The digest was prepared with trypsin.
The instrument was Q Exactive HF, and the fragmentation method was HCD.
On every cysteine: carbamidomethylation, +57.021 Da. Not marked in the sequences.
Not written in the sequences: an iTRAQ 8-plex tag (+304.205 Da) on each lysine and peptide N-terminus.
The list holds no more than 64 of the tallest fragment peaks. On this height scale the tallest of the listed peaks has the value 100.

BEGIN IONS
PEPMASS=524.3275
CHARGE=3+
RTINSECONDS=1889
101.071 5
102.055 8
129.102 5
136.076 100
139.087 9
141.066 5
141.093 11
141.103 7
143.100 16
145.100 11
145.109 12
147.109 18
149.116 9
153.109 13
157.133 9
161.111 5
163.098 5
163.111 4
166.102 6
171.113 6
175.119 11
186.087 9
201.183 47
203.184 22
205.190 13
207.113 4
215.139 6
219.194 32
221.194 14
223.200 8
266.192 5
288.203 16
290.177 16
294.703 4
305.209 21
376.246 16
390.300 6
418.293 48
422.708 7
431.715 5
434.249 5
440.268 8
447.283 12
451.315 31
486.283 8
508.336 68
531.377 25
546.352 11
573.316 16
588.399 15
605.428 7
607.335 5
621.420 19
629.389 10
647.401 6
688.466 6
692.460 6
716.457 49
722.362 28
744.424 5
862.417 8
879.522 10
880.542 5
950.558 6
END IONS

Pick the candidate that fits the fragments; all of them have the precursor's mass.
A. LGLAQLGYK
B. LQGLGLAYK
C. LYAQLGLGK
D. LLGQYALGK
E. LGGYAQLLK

LLGQYALGK, candidate D. Per candidate, the matched b and y ions number 3 for A, 4 for B, 5 for C, 10 for D and 2 for E.

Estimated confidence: 99%
Fragment matches: 451.32 = y1, 508.34 = y2, 621.42 = y3, 692.46 = y4, 418.29 = b1, 531.38 = b2, 588.40 = b3, 716.46 = b4, 879.52 = b5, 950.56 = b6, 390.30 = a1, 688.47 = a4, 171.11 = internal LG, 186.09 = internal GQ, 101.07 = Q immonium, 136.08 = Y immonium, 305.21 = tag ion